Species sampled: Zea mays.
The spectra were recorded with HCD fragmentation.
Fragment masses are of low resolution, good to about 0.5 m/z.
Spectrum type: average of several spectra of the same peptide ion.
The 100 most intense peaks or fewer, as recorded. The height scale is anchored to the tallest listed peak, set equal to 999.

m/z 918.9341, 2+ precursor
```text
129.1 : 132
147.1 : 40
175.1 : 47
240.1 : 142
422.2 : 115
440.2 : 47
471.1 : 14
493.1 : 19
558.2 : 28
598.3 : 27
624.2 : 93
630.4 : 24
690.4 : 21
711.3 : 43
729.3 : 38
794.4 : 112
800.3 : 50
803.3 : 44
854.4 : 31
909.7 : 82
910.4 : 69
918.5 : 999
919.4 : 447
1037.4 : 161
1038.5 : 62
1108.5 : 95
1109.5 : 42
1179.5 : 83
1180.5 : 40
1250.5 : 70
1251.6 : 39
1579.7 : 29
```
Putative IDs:
1. EKAEEAAAGADGLSDFQK: 0.99
PTMs: none; Molecular formula: C77H121N21O31; Matched intensity: 49%; Order not shown by the fragments: A3-E4, G9-D11, G12-L13, S14-D15, F16-Q17
Matched peaks: 129.1 y1-H2O; 147.1 y1; 240.1 b2-H2O; 422.2 y3; 440.2 b4-H2O; 598.3 b13-H2O++; 624.2 y5; 630.4 a6; 690.4 y14++; 711.3 b7-H2O; 729.3 b7; 794.4 y7; 800.3 b8; 854.4 y17++; 909.7 prec-H2O++; 1037.4 y10; 1038.5 y10 M+1; 1108.5 y11; 1109.5 y11 M+1; 1179.5 y12; 1180.5 y12 M+1; 1250.5 y13; 1251.6 y13 M+1; 1579.7 y16